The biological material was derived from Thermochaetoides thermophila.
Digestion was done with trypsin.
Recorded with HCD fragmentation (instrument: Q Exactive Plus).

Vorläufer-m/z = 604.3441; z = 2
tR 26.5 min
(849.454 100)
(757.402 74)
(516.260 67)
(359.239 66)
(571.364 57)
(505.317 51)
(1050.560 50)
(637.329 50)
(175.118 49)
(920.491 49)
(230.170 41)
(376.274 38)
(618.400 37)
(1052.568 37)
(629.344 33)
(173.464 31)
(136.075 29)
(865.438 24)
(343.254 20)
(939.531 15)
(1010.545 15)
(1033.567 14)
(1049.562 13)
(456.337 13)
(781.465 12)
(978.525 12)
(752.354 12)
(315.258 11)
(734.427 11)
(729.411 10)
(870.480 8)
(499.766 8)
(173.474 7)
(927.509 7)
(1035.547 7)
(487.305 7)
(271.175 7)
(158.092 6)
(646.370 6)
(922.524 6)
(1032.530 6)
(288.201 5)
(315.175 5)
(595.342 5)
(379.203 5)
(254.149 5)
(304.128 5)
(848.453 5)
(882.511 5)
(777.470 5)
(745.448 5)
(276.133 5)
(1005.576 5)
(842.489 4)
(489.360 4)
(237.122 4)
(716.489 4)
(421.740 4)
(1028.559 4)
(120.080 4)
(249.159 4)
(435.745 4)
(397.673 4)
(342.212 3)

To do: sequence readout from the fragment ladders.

Precursor m/z 604.3441, charge 2+, neutral mass 1206.674 Da.

The y series is read from the C-terminus and starts from water plus a proton (19.018):
y1 175.118: +156.100 = R
y2 288.201: +113.083 = L/I
y3 359.239: +71.038 = A
y5 637.329: +278.090 = a mass that would fit D + Y, or F + M, or M + M(+15.99)
y6 752.354: +115.025 = D
y7 865.438: +113.084 = L/I
Remaining mass between the last y ion and MH+: 342.24 = L/I with the terminal +229.16

Take a proton (1.007) as the start and read the b series from the N-terminus:
b1 343.254: +342.247 = L/I with the terminal +229.16
b2 456.337: +113.083 = L/I
b3 571.364: +115.027 = D
b4 734.427: +163.063 = Y
b5 849.454: +115.027 = D
b6 920.491: +71.037 = A
b7 1033.567: +113.076 = L/I
Remainder from the last b ion to MH+ minus water: 156.10 = R

Record: peptide (tmt)-LLDYDALR, matched; mass 1206.681 Da, calculated. Note that the steps do not separate L from I.

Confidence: 0.99
Annotated peaks: y(1) 175.118, y(2) 288.201, y(3) 359.239, y(5) 637.329, y(6) 752.354, y(7) 865.438, b(1) 343.254, b(2) 456.337, b(3) 571.364, b(4) 734.427, b(5) 849.454, b(6) 920.491, b(7) 1033.567, y(1)-NH3 158.092, y(2)-NH3 271.175, y(3)-NH3 342.212, a(1) 315.258, a(7) 1005.576, precursor-H2O^2 595.342, Imm-Y 136.075, tag ion 230.170